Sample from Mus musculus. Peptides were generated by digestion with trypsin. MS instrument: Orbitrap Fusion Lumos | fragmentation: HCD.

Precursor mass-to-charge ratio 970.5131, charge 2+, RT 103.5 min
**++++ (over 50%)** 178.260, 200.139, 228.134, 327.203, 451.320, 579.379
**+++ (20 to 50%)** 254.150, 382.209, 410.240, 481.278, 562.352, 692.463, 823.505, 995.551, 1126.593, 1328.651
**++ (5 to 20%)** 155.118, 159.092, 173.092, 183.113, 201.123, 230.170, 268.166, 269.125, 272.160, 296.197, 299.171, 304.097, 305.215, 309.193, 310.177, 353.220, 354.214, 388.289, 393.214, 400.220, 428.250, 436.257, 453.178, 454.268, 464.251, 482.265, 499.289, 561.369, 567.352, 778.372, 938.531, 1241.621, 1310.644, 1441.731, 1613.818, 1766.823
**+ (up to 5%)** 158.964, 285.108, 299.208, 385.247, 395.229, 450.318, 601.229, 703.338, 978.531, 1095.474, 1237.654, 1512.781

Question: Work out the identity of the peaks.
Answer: y(1) +K[TMTpro] (451.320) | y(2) +Q (579.379) | y(3) +L (692.463) | y(4) +M (823.505) | y(5) +D (938.531) | y(6) +G (995.551) | y(7) +M (1126.593) | y(8) +D (1241.621) | y(9) +S (1328.651) | y(10) +L (1441.731) | y(11) +A (1512.781) | y(12) +T (1613.818) | b(2) +NL (228.134) | b(3) +V (327.203) | b(4) +T (428.250) | b(5) +A (499.289) | y(2)-H2O (561.369) | y(2)-NH3 (562.352) | y(6)-NH3 (978.531) | y(9)-H2O (1310.644) | b(3)-H2O (309.193) | b(3)-NH3 (310.177) | b(4)-H2O (410.240) | b(5)-H2O (481.278) | b(5)-NH3 (482.265) | a(2) (200.139) | a(3) (299.208) | internal-TA (173.092) | internal-VT-H2O (183.113) | internal-VT (201.123) | internal-VTA-H2O (254.150) | internal-VTA (272.160) | internal-DMG (304.097) | internal-LVTA (385.247) | tag ion (305.215)

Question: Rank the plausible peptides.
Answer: NLVTALSDMGDMLQK[TMTpro] (0.99)

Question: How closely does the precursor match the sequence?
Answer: A theoretical m/z of 970.5112 puts the error at +1.9 ppm.

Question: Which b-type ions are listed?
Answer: b2, b3, b4 and b5.

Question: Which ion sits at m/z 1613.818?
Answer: The peak at m/z 1613.818 comes from y(12), that is, the last 12 residues (TALSDMGDMLQK), charge 1+.

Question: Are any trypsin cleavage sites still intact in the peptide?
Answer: Missed cleavages: none.